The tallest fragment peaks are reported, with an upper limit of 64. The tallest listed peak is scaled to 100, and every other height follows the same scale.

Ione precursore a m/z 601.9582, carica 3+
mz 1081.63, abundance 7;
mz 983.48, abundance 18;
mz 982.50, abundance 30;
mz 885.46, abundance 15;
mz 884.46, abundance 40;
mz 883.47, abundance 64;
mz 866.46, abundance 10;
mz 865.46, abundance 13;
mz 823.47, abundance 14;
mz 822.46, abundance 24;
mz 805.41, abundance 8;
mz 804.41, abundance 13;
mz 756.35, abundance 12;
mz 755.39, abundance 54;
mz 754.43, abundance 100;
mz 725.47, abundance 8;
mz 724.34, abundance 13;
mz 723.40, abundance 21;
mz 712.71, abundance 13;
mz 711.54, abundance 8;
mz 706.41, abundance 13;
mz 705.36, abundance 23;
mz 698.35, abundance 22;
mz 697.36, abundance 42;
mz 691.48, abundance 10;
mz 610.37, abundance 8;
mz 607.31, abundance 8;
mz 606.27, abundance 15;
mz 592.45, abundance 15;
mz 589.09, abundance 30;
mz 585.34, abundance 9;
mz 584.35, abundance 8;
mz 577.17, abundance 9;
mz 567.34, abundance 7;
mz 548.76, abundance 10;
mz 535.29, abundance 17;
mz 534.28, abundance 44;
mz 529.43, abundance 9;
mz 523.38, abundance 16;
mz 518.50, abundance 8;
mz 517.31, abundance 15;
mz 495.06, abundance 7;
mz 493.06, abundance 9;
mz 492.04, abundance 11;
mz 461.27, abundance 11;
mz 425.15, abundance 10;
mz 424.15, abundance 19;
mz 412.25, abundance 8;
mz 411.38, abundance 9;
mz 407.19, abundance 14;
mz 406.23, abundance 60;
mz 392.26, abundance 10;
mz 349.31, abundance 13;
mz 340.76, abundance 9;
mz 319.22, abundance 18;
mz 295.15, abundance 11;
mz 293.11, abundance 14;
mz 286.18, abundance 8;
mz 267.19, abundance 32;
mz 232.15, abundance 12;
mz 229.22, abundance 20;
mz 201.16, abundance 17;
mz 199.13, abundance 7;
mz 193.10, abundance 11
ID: MYEVSLVVEGYQSSGR 99%
Modified residues: none
Explained intensity: 63%
Cleavages seen: 13 of 15
Source protein: Endo-1,4-beta-xylanase (Ccel_0750, B8I7X1)
Position in protein: 202-217
Measured neutral mass: 1802.853 Da
Residues whose order the peaks leave open: M1-Y2, G15-R16
Fragment matches: 232.15 [y2], 319.22 [y3], 406.23 [y4], 534.28 [y5], 697.36 [y6], 349.31 [y6(2+)], 754.43 [y7], 883.47 [y8], 982.50 [y9], 492.04 [y9(2+)], 1081.63 [y10], 295.15 [b2], 424.15 [b3], 523.38 [b4], 610.37 [b5], 723.40 [b6], 822.46 [b7], 461.27 [b8(2+)], 865.46 [y8-H2O], 705.36 [b6-H2O], 804.41 [b7-H2O], 267.19 [a2], 407.19 [y4 isotope], 535.29 [y5 isotope], 698.35 [y6 isotope], 706.41 [b6-H2O isotope], 805.41 [b7-H2O isotope], 823.47 [b7 isotope], 884.46 [y8 isotope], 983.48 [y9 isotope]

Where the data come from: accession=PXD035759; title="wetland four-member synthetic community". Sample details: organism: Ruminiclostridium cellulolyticum + Desulfovibrio vulgaris + Methanospirillum hungatei + Methanosaeta concilii; strain: H10 + Hildenborough + JF-1 + GP6; material: cells (quad-culture cell pellet); medium: modified VM medium with 10 g/L cellulose. Proteins were digested with trypsin. Spectra were recorded on LTQ Orbitrap Elite using HCD fragmentation. Fragments were measured at unit resolution, so match them within 0.5 m/z.